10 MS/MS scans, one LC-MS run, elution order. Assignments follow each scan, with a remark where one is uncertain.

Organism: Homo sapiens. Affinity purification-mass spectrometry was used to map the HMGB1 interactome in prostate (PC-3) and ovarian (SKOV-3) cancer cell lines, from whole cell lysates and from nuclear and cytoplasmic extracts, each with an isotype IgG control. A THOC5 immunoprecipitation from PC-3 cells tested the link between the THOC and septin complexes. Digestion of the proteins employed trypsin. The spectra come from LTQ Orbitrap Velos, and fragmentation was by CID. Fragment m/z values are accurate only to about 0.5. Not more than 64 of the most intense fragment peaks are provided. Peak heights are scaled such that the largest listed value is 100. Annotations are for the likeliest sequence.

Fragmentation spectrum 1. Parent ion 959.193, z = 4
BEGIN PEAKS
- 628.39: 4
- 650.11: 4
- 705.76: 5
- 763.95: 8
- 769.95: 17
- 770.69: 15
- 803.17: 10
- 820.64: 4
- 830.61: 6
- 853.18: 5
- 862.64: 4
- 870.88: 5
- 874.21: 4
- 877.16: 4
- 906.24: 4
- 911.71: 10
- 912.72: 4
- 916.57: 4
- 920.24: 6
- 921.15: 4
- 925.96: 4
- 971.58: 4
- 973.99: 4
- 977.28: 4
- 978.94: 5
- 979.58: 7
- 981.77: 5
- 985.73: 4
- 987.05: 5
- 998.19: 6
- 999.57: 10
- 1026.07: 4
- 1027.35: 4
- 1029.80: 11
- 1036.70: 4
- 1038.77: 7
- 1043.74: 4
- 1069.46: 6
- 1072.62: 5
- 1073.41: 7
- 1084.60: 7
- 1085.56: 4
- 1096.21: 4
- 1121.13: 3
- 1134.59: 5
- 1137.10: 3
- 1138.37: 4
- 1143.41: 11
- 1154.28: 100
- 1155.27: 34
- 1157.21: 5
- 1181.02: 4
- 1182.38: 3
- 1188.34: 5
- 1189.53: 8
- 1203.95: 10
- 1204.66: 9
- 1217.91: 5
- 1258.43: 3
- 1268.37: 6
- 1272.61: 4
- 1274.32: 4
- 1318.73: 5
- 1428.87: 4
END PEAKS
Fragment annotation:
ion	m/z
y19(2+)	1154.28
y19(3+)	769.95
y20(2+)	1203.95
y22(2+)	1318.73
b6	628.39
b9	971.58
b10	1084.60
b14(2+) or y19-H2O(3+)	763.95
b10+i	1085.56
Top candidate: DGELNVLDDILTEVPEQDDELYNPESEQDKNEK with an M+1 precursor
Chance of being right: 65%
Lower-ranked matches: DGELNVLDDILTEVPEQDDELYNPESEQDKN[+0.9840]EK, 15%; DGELNVLDDILTEVPEQDDELYNPESEQ[+0.9840]DKNEK, 5%

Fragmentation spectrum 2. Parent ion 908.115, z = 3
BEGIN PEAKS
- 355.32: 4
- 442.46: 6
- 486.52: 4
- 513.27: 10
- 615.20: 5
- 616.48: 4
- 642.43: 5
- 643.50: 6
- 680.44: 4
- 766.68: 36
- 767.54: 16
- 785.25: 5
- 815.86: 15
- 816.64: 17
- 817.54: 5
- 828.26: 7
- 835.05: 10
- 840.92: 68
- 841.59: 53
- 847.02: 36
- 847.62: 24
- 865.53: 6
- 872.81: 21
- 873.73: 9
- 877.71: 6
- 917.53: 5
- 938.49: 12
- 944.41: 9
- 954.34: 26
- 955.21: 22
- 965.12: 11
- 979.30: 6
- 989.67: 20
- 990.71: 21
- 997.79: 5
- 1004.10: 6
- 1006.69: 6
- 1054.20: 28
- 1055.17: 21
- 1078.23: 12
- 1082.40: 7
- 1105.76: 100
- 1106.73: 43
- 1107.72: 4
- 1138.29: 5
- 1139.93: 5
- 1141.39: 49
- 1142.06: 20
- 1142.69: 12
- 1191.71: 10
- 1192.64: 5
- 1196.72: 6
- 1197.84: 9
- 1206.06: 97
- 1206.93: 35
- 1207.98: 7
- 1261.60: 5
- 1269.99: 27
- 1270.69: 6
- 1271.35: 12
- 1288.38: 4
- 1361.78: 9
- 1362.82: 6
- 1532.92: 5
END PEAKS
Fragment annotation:
ion	m/z
y3	355.32
y6	642.43
y14(2+)	766.68
y15(2+)	815.86
y16(2+)	872.81
y17(2+)	954.34
y18(2+)	989.67
y19(2+)	1054.20
y20(2+)	1105.76
y21(2+)	1141.39
y22(2+)	1206.06
y23(2+)	1269.99
y23(3+)	847.02
b4	442.46
b5	513.27
b9	979.30
b11	1191.71
y12 or b13	1361.78
b11+i	1192.64
Top candidate: ALQEACEAYLVGLFEDTNLCAIHAK
Chance of being right: 90%

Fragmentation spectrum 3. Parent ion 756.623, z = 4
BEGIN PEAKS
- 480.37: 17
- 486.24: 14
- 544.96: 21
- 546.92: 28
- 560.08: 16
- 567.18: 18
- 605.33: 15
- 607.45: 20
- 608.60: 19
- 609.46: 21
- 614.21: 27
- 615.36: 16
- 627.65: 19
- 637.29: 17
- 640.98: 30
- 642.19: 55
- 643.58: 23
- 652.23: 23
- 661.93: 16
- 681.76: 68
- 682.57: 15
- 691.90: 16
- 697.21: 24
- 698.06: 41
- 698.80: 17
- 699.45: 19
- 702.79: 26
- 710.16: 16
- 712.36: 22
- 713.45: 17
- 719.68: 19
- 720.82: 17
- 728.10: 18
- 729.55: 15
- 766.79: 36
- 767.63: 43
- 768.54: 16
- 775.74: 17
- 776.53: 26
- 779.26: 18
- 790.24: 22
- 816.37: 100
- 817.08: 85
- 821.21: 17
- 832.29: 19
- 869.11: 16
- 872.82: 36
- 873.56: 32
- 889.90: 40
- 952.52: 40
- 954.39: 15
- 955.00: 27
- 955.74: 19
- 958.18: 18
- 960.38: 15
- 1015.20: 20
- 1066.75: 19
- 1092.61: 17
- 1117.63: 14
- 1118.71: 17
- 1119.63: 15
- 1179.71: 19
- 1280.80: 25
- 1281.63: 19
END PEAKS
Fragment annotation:
ion	m/z
y6	642.19
y15(2+)	816.37
y16(2+)	872.82
b5	486.24
b6	614.21
Top candidate: AVMALQEACEAYLVGLFEDTNLCAIHAK
Chance of being right: 90%

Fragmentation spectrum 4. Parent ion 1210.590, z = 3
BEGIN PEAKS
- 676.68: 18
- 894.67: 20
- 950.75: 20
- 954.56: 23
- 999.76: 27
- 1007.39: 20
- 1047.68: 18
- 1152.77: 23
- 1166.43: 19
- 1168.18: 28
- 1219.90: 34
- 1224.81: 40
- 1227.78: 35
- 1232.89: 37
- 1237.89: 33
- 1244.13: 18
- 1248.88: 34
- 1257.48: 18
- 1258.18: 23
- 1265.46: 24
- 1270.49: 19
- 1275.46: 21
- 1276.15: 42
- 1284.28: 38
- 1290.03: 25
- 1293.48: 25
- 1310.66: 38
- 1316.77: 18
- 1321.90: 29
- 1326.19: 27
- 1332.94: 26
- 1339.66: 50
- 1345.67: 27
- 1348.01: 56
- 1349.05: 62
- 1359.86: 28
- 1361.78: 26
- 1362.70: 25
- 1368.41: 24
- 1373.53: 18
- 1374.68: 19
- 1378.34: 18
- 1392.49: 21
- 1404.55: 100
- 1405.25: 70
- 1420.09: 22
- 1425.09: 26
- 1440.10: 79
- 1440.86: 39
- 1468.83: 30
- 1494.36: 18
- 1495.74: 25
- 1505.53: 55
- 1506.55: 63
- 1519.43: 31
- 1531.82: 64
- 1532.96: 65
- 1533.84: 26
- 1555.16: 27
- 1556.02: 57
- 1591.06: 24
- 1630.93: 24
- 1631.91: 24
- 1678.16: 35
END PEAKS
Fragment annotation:
ion	m/z
y16(2+)	894.67
y22(2+)	1219.90
y23(2+)	1284.28
y24(2+)	1348.01
y25(2+)	1404.55
y26(2+)	1440.10
y27(2+)	1505.53
y28(2+)	1555.16
y29(2+)	1591.06
y31(2+)	1678.16
b14	1495.74
b32(3+)	1152.77
b20-H2O(2+)	1047.68
Top candidate: FQSSAVMALQEACEAYLVGLFEDTN[+0.9840]LCAIHAKR
Chance of being right: 70%

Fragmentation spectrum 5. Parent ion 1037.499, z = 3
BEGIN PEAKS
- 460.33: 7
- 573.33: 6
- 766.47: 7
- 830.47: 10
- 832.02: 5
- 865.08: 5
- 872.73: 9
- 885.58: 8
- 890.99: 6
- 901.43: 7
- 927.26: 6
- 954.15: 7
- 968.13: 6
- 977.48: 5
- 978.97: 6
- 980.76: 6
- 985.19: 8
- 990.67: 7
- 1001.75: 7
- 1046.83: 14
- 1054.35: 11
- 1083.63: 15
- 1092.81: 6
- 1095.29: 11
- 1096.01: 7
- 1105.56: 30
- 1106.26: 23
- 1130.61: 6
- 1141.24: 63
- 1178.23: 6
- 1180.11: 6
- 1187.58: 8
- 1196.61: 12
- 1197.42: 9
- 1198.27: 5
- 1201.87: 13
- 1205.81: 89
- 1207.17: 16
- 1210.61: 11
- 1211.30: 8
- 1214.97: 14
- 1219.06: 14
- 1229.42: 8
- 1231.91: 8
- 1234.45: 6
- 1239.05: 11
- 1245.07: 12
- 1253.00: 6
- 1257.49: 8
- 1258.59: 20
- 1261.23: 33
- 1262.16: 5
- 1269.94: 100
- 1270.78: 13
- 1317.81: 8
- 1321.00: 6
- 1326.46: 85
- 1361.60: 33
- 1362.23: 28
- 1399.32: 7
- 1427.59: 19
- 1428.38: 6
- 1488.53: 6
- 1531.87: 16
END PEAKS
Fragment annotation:
ion	m/z
y12	1361.60
y14	1531.87
y14(2+)	766.47
y16(2+)	872.73
y17(2+)	954.15
y19(2+)	1054.35
y21(2+)	1141.24
y22(2+)	1205.81
y23(2+)	1269.94
y24(2+)	1326.46
y26(2+)	1427.59
y27(3+)	985.19
b5	460.33
b6	573.33
b8	830.47
b9	901.43
y18-H2O(2+)	980.76
b12-NH3	1187.58
y20(2+) or a11	1105.56
y11-H2O or y22-H2O(2+)	1196.61
Top candidate: SAVMALQEACEAYLVGLFEDTNLCAIHAK
Chance of being right: 90%

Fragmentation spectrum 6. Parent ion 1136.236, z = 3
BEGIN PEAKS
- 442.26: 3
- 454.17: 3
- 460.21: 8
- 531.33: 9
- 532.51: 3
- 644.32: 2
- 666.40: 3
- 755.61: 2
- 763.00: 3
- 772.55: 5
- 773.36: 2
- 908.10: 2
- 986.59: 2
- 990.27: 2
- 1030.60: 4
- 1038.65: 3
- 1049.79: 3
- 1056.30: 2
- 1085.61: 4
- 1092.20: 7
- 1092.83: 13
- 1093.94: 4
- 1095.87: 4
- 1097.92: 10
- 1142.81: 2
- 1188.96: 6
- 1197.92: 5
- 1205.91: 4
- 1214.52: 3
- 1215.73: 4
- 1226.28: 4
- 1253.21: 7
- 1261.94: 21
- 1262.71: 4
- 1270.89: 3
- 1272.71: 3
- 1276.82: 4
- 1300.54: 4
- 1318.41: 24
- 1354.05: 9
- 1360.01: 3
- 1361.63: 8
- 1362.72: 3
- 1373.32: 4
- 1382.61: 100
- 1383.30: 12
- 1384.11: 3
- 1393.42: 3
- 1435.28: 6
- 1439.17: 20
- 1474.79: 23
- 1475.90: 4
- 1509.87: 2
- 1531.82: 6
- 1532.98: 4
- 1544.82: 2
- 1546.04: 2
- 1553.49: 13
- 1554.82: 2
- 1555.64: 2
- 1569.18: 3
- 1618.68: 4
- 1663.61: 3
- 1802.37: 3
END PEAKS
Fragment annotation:
ion	m/z
y10	1085.61
y11	1214.52
y12	1361.63
y13	1474.79
y14	1531.82
y20(2+)	1097.92
y22(2+)	1197.92
y23(2+)	1261.94
y24(2+)	1318.41
y25(2+)	1354.05
y26(2+)	1382.61
y27(2+)	1439.17
y29(2+)	1509.87
y30(2+)	1553.49
b4	460.21
b5	531.33
b6	644.32
b8	772.55
b11	1142.81
b13	1300.54
b26(2+)	1383.30
b4-H2O	442.26
b5+i	532.51
b8+i	773.36
y12+i	1362.72
y13+i	1475.90
y14+i	1532.98
Top candidate: [+26.0157]-FQSAAIGALQEASEAYLVGLFEDTNLCAIHAK
Chance of being right: 40%

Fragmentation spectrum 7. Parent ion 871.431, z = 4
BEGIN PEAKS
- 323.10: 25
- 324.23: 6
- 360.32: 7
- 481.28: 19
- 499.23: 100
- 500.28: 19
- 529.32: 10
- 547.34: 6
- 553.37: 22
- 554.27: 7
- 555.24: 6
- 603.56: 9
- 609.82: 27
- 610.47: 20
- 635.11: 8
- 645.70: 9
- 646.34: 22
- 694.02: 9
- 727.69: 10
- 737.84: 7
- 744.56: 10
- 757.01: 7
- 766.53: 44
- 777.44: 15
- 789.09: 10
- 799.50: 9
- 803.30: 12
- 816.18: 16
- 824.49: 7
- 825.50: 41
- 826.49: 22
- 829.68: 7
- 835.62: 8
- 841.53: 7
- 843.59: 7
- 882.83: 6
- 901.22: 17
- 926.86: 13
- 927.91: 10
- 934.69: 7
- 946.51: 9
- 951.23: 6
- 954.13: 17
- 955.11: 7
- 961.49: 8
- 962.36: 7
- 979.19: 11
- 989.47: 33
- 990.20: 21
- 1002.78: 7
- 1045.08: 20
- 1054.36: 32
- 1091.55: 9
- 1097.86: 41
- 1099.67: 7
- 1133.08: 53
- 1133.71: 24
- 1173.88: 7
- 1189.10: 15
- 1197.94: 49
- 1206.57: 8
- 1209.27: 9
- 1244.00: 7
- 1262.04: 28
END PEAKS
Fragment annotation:
ion	m/z
y13(2+)	737.84
y14(2+)	766.53
y15(2+)	816.18
y17(2+)	954.13
y18(2+)	989.47
y19(2+)	1054.36
y20(2+)	1097.86
y21(2+)	1133.08
y22(2+)	1197.94
y23(2+)	1262.04
y23(3+)	841.53
b5	547.34
b6	646.34
b7	777.44
b9	961.49
b15(2+)	789.09
b17(2+)	926.86
y19-H2O(2+)	1045.08
b5-H2O	529.32
Top candidate: [+26.0157]-FQSSAVMALQEASEAYLVGLFEDTNLCAIHAK
Chance of being right: 30%

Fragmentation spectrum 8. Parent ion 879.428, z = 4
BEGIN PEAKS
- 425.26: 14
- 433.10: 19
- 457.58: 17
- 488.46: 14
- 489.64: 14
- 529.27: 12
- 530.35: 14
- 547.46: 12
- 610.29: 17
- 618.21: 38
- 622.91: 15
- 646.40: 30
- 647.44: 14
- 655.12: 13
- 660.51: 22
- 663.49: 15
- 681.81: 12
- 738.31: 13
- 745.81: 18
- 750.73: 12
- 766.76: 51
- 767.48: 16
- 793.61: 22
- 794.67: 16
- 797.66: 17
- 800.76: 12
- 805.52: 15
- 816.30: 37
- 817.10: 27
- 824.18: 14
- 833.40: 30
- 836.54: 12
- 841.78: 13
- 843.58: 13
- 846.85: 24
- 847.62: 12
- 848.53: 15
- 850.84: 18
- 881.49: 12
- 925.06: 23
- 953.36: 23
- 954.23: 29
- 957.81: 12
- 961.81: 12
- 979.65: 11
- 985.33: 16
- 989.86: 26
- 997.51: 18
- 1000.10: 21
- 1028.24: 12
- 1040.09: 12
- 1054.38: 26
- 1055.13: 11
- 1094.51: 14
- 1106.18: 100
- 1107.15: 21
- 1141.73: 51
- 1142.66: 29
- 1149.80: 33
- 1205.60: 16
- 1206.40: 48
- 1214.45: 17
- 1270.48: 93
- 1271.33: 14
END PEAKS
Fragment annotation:
ion	m/z
y11	1214.45
y14(2+)	766.76
y15(2+)	816.30
y17(2+)	954.23
y18(2+)	989.86
y19(2+)	1054.38
y22(2+)	1205.60
b6	646.40
b5-H2O	529.27
b6+i	647.44
Top candidate: [+26.0157]-FQSSAVM[+15.9949]ALQEACEAYLVGLFEDTNLCAIHAK
Chance of being right: 35%

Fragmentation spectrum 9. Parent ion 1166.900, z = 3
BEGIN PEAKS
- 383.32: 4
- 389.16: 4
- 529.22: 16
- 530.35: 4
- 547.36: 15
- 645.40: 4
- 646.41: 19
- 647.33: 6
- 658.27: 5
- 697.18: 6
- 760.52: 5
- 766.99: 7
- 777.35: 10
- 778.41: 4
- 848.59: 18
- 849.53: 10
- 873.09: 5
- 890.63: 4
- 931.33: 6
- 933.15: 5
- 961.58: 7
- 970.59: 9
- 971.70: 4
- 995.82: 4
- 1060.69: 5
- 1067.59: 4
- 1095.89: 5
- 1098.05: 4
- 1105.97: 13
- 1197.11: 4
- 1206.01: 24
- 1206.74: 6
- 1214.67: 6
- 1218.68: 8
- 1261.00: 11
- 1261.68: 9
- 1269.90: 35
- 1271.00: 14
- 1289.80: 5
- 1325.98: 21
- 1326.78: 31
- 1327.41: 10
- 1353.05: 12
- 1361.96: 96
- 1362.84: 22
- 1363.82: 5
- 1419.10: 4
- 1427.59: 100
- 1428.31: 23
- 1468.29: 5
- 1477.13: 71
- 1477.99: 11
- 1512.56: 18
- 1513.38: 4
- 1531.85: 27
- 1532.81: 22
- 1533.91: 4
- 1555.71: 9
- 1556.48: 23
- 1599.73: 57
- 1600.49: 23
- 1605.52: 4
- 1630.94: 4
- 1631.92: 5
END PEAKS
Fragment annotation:
ion	m/z
y9	970.59
y11	1214.67
y14	1531.85
y15	1630.94
y20(2+)	1105.97
y22(2+)	1206.01
y23(2+)	1269.90
y25(2+)	1361.96
y26(2+)	1427.59
y27(2+)	1477.13
y28(2+)	1512.56
y29(2+)	1555.71
y30(2+)	1599.73
b5	547.36
b6	646.41
b7	777.35
b8	848.59
b9	961.58
b11	1218.68
b12	1289.80
y10-H2O	1067.59
a12	1261.68
b6+i	647.33
b7+i	778.41
b8+i	849.53
y9+i	971.70
y14+i	1532.81
y15+i	1631.92
Top candidate: [+26.0157]-FQSSAVMALQEACEAYLVGLFEDTNLCAIHAK
Chance of being right: 40%

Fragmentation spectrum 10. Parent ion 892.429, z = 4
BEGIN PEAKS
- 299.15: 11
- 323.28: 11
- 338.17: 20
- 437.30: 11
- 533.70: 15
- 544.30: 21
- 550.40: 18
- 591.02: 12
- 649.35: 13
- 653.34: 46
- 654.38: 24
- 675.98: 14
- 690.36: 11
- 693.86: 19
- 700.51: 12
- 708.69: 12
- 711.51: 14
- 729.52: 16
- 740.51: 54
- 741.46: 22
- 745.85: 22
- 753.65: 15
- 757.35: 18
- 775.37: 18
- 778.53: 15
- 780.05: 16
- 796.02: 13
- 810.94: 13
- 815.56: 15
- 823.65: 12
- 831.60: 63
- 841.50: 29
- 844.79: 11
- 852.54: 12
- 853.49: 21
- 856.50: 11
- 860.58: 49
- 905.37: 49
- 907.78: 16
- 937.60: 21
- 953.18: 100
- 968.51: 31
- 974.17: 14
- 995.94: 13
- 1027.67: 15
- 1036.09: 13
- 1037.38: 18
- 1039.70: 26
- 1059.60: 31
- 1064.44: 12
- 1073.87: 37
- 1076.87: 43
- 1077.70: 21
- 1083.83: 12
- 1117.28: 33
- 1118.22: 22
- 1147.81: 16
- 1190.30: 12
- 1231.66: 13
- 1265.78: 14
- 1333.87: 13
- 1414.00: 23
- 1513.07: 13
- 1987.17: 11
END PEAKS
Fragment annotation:
ion	m/z
y2	338.17
y3	437.30
y4	550.40
y5	653.34
y6	740.51
y7	853.49
y8	968.51
y9	1039.70
y16(2+)	953.18
y18(2+)	1073.87
y19(2+)	1117.28
b5	544.30
b8	841.50
b12	1333.87
b15(2+)	831.60
b16(2+)	905.37
b18(2+)	1036.09
b25(2+)	1414.00
b19-H2O(2+)	1083.83
y5+i	654.38
y6+i	741.46
Top candidate: MNPNSPSITYDISQLFDFIDDLADLSCLVYR with an M+1 precursor
Chance of being right: 85%